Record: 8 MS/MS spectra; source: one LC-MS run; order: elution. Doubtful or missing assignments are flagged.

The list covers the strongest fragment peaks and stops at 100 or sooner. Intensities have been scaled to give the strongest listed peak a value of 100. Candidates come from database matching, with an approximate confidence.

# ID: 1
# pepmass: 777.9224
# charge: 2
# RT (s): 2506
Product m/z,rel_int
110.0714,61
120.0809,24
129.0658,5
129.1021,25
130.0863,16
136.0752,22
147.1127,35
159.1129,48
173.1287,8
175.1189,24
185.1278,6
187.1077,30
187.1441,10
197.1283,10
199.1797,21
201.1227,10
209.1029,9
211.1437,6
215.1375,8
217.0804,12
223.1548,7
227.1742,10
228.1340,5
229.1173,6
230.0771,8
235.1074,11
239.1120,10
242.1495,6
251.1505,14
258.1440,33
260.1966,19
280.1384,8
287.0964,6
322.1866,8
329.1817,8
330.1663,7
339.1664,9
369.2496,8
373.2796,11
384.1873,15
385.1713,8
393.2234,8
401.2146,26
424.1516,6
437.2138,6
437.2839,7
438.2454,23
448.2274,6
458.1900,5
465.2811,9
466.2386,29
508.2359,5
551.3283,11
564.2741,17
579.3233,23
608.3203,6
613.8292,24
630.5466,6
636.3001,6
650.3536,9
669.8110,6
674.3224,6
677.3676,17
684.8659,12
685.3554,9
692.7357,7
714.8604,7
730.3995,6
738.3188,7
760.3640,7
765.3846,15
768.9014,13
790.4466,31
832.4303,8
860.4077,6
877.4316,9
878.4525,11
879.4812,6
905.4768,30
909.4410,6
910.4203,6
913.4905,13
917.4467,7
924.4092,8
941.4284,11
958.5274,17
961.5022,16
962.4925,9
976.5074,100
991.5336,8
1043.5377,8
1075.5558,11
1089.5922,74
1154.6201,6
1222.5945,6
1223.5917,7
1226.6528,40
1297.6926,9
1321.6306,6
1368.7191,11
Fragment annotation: -
Likeliest peptide: no reliable match

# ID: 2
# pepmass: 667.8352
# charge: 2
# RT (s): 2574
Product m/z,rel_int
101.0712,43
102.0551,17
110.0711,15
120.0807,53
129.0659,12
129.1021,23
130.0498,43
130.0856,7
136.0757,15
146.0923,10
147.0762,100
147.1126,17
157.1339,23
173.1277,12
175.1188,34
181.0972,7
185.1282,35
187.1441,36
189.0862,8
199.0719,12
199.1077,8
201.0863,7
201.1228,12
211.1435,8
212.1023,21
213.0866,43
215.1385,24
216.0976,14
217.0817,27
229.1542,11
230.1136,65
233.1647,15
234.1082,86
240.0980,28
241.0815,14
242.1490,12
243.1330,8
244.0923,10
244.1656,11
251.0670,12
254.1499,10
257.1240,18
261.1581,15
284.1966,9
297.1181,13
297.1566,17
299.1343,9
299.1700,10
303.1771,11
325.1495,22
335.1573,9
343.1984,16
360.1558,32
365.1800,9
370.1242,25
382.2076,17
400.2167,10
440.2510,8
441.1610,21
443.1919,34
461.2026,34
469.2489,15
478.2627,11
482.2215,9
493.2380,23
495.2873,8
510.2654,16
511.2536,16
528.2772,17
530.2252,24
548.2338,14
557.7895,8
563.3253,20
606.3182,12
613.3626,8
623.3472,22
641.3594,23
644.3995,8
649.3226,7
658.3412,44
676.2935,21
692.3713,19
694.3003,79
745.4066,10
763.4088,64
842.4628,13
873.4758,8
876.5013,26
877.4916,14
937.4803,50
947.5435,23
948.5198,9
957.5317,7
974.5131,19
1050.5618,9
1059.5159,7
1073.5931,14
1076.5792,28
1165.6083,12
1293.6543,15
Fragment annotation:
147.0762  y1
234.1082  y2
335.1573  y3
482.2215  y4
694.3003  y6
215.1385  b2
343.1984  b3
528.2772  b5
641.3594  b6
129.0659  y1-H2O
130.0498  y1-NH3
216.0976  y2-H2O
217.0817  y2-NH3
676.2935  y6-H2O
510.2654  b5-H2O
511.2536  b5-NH3
623.3472  b6-H2O
187.1441  a2
613.3626  a6
299.1700  internal QGL
360.1558  internal PDF
461.2026  internal PDFT
548.2338  internal PDFTS
101.0712  Imm-Q
120.0807  Imm-F
Likeliest peptide: TLQQGLPDFTSQ 95%
Molecular formula: C58H91N15O21
Intensity explained: 37%
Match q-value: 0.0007
Order not shown by the fragments: T1-L2, Q4-G5, P7-D8

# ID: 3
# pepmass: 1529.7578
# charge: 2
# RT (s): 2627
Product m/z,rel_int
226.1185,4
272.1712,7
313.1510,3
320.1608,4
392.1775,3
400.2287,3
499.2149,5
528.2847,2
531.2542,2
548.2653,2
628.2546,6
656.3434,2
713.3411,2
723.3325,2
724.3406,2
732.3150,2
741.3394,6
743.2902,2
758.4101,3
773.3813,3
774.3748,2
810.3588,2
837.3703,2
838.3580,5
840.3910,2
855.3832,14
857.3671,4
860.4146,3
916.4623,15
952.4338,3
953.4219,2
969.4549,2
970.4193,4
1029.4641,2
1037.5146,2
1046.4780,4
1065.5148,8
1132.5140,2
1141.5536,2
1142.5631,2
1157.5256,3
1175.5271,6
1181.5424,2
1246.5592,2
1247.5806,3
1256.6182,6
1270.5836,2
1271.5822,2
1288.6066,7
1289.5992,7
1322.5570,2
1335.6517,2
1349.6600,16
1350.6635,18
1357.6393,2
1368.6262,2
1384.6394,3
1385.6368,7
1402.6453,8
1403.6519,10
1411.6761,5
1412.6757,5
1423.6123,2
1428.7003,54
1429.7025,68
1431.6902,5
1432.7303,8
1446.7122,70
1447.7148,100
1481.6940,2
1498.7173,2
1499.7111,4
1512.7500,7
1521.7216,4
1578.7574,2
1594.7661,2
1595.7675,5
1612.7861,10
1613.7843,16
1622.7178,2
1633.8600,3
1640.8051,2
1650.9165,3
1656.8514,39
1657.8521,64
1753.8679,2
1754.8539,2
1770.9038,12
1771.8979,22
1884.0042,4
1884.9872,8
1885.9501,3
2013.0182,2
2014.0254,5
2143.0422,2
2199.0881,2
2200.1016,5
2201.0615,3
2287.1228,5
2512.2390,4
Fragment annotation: -
Likeliest peptide: no reliable match

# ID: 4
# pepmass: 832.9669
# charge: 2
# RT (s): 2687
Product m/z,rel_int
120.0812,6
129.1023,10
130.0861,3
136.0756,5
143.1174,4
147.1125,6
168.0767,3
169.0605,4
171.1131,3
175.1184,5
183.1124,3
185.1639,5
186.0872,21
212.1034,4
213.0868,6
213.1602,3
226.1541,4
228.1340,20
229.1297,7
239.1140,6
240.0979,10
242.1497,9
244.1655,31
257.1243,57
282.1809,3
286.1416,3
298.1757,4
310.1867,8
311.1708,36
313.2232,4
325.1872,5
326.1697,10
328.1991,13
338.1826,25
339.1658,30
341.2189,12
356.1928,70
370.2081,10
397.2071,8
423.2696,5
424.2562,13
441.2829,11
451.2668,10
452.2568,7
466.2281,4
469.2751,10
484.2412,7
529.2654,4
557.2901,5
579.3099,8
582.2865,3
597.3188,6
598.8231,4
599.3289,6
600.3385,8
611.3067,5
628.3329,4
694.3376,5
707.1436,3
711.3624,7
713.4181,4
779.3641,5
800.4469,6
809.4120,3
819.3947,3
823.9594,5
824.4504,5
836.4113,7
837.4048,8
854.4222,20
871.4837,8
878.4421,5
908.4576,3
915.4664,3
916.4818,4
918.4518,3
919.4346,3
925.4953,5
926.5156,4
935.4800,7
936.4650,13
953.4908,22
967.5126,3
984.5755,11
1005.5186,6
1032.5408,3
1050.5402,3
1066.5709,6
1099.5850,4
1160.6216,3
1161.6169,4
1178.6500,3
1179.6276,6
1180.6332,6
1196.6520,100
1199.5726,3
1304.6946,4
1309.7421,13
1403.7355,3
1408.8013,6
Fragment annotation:
147.1125  y1
244.1655  y2
600.3385  y5
713.4181  y6
800.4469  y7
871.4837  y8
984.5755  y9
1099.5850  y10
1196.6520  y11
598.8231  y11²⁺
1309.7421  y12
1408.8013  y13
186.0872  b2
257.1243  b3
356.1928  b4
469.2751  b5
1179.6276  b12
129.1023  y1-H2O
130.0861  y1-NH3
226.1541  y2-H2O
1178.6500  y11-H2O
168.0767  b2-H2O
169.0605  b2-NH3
239.1140  b3-H2O
240.0979  b3-NH3
338.1826  b4-H2O
339.1658  b4-NH3
451.2668  b5-H2O
452.2568  b5-NH3
935.4800  b10-NH3
1161.6169  b12-H2O
1304.6946  b13-H2O
1403.7355  b14-H2O
229.1297  a3
328.1991  a4
441.2829  a5
823.9594  p-H2O²⁺
824.4504  p-NH3²⁺
143.1174  internal AV-CO
171.1131  internal AV
185.1639  internal VI-CO
213.0868  internal PD
213.1602  internal VI
228.1340  internal LN
326.1697  internal IPD
341.2189  internal GAVI
397.2071  internal PDIA
484.2412  internal PDIAS
597.3188  internal PDIASL
1180.6332  b12 M+1
Likeliest peptide: QGAVIPDIASLNE[+14.0157]VPK 85% / other 15%
Molecular formula: C74H125N19O24
Intensity explained: 67%
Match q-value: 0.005
Order not shown by the fragments: Q1-G2, E13-V14

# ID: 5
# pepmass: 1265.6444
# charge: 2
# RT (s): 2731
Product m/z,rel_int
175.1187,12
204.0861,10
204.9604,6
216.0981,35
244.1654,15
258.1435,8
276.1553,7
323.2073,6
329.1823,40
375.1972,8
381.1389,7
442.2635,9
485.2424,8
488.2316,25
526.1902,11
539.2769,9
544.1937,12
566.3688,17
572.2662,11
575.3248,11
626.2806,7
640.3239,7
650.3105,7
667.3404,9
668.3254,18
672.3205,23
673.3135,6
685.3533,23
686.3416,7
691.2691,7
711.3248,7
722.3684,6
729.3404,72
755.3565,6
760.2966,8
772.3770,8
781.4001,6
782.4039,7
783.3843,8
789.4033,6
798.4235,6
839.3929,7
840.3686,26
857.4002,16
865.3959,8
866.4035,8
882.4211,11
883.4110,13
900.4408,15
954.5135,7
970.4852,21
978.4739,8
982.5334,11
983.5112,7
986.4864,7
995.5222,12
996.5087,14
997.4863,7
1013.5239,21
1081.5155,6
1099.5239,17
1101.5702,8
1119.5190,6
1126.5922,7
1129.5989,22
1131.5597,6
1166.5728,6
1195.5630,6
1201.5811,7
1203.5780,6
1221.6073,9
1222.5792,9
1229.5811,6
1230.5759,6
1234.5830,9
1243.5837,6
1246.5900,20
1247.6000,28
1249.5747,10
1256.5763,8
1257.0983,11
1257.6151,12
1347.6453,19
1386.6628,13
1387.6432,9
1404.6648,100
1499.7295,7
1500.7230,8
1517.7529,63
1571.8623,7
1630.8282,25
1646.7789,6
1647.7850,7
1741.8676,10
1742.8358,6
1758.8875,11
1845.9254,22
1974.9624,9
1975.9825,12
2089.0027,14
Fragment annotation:
276.1553  y2
488.2316  y4
672.3205  y6
729.3404  y7
857.4002  y8
970.4852  y9
1099.5239  y10
1246.5900  y11
1347.6453  y12
1404.6648  y13
1517.7529  y14
1630.8282  y15
1758.8875  y16
1845.9254  y17
1974.9624  y18
2089.0027  y19
216.0981  b2
329.1823  b3
442.2635  b4
685.3533  b6
772.3770  b7
900.4408  b8
1013.5239  b9
1126.5922  b10
258.1435  y2-H2O
711.3248  y7-H2O
839.3929  y8-H2O
840.3686  y8-NH3
1081.5155  y10-H2O
1229.5811  y11-NH3
1386.6628  y13-H2O
1387.6432  y13-NH3
1499.7295  y14-H2O
1500.7230  y14-NH3
1741.8676  y16-NH3
539.2769  b5-NH3
667.3404  b6-H2O
668.3254  b6-NH3
755.3565  b7-NH3
882.4211  b8-H2O
883.4110  b8-NH3
995.5222  b9-H2O
996.5087  b9-NH3
1230.5759  y11-NH3 M+1
1247.6000  y11 M+1
1975.9825  y18 M+1
Likeliest peptide: SQLLNESQIIGTFELQGPSPDEK 99%
Molecular formula: C110H176N28O40
Intensity explained: 66%
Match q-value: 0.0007
Order not shown by the fragments: S1-Q2, P18-S19, P20-D21, E22-K23

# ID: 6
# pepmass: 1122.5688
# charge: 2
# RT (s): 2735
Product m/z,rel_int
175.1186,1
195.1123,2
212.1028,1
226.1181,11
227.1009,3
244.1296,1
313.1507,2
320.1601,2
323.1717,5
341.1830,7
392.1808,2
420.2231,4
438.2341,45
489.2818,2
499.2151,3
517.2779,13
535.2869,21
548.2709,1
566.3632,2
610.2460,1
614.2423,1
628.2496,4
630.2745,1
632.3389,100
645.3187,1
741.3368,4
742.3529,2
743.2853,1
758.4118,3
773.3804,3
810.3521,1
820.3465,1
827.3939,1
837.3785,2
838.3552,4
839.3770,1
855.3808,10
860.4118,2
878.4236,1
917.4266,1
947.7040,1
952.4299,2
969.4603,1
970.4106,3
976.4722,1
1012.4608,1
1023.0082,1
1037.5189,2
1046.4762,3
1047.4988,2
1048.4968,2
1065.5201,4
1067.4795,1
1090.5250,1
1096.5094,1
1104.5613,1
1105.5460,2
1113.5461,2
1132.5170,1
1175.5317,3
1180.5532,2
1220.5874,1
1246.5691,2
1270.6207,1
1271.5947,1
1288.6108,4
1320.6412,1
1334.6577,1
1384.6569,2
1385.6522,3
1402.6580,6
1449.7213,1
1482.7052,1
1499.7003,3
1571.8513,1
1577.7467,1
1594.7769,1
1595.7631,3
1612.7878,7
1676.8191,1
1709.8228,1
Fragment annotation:
244.1296  y2
341.1830  y3
438.2341  y4
535.2869  y5
632.3389  y6
320.1601  b3
548.2709  b5
645.3187  b6
773.3804  b7
860.4118  b8
917.4266  b9
1046.4762  b10
1175.5317  b11
1288.6108  b12
1402.6580  b13
1499.7003  b14
1612.7878  b15
1709.8228  b16
226.1181  y2-H2O
227.1009  y2-NH3
323.1717  y3-H2O
420.2231  y4-H2O
1271.5947  b12-NH3
1384.6569  b13-H2O
1594.7769  b15-H2O
1595.7631  b15-NH3
1113.5461  p-H2O²⁺
195.1123  internal PP
212.1028  internal NP
313.1507  internal PQS
392.1808  internal YLD
499.2151  internal PQSGE
517.2779  internal PPPPQ
Likeliest peptide: GVYLDPQSGEELNPIPPPPQP 99%
Molecular formula: C102H154N24O33
Intensity explained: 75%
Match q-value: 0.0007
Order not shown by the fragments: G1-Y3, L4-D5, Q20-P21

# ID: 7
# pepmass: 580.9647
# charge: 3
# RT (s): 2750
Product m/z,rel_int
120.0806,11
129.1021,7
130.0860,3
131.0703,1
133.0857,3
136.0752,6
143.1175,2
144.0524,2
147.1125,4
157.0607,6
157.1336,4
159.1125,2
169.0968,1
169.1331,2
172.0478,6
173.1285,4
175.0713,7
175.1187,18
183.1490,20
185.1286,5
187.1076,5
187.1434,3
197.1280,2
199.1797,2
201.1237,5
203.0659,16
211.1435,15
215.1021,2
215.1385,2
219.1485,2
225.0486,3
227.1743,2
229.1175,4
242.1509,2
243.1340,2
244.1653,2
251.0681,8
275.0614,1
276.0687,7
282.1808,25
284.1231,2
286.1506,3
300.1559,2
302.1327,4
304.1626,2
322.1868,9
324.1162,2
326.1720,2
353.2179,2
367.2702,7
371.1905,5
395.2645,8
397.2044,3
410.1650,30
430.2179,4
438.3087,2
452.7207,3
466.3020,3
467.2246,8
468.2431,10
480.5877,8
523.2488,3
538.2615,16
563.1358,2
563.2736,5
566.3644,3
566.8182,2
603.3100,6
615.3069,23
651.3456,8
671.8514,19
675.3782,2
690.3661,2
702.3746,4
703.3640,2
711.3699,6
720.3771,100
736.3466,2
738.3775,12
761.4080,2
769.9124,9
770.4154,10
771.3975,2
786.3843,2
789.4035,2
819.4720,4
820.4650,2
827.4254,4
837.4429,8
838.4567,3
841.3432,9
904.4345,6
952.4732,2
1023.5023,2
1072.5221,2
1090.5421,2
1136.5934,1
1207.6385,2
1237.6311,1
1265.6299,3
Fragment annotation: -
Likeliest peptide: not identified

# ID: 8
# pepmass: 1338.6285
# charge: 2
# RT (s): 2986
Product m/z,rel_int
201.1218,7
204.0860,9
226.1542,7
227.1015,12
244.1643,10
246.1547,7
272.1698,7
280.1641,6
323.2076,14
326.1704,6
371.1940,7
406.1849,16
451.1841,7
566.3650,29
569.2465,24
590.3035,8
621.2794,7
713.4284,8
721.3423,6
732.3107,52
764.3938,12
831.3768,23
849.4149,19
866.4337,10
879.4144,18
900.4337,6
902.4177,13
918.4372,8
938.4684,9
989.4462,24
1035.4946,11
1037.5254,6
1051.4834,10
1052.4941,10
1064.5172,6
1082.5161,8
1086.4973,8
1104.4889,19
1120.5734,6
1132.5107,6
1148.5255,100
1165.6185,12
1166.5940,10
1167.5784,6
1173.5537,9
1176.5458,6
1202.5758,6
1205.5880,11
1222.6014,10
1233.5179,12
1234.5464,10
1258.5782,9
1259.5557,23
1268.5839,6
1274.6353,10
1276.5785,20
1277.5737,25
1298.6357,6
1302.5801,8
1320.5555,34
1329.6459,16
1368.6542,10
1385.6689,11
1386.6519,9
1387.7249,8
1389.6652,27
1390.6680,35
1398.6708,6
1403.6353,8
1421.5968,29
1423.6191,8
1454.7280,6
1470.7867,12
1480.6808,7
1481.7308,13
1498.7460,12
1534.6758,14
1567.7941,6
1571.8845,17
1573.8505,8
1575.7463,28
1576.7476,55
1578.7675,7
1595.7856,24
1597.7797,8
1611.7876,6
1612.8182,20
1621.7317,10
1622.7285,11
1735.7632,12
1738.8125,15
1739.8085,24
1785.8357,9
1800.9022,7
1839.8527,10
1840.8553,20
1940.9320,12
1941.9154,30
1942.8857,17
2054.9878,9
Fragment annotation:
764.3938  y6
879.4144  y7
1051.4834  y9
1148.5255  y10
1276.5785  y11
1389.6652  y12
1575.7463  y13
1738.8125  y14
1839.8527  y15
1940.9320  y16
621.2794  b5
1398.6708  b11
1258.5782  y11-H2O
1259.5557  y11-NH3
1082.5161  b9-NH3
1268.5839  b10-NH3
371.1940  internal IEQ
1052.4941  y9 M+1
1277.5737  y11 M+1
1390.6680  y12 M+1
1576.7476  y13 M+1
1739.8085  y14 M+1
1840.8553  y15 M+1
Likeliest peptide: YSIEQLTTYWLQPGDDFEEAIR as its M+2 isotope 70% / YSIEQ[+0.9840]LTTYWLQPGDDFEEAIR as its M+1 isotope 30%

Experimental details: Cleaved with trypsin. The fragmentation method was HCD, and the measurements were made on Orbitrap Fusion.